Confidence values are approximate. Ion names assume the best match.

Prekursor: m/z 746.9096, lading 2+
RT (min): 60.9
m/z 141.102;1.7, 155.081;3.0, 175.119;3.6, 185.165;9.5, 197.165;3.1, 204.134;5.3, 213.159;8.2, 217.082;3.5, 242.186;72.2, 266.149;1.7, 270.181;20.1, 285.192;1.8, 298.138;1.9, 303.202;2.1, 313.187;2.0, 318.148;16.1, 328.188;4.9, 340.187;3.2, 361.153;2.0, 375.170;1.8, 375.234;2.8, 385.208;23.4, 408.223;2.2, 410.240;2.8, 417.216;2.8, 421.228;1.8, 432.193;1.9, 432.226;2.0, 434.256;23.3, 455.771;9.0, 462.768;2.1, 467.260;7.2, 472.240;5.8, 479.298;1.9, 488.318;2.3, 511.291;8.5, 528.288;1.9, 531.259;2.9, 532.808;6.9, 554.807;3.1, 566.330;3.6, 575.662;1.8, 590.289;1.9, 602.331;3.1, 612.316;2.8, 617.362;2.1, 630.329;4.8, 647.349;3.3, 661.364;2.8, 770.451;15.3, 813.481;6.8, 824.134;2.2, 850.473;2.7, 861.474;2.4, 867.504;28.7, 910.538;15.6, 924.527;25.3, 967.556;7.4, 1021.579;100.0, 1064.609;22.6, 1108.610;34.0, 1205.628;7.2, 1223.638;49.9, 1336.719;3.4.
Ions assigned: int. PG = 155.081, y1 = 175.119, a2 = 242.186, int. PPA = 266.149, b2 = 270.181, y3 = 375.234, b3 = 385.208, y8^2 = 434.256, y9^2 = 462.768, b4 = 472.240, y4 = 488.318, y10^2 = 511.291, y11^2 = 554.807, y12^2 = 612.316, y7 = 770.451, y8-17 = 850.473, y8 = 867.504, y9 = 924.527, y10 = 1021.579, y11 = 1108.610, y12-18 = 1205.628, y12 = 1223.638, y13 = 1336.719
Match: [Carbamidomethyl]-VLDSPGPPANITVR - 70%

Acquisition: The biological material was derived from Mus musculus. Experimental condition: material: soleus muscle fiber sarcoplasm, laser-microdissected; extract: tryptic digest. Peptides were generated by digestion with trypsin. MS/MS acquired on Q Exactive.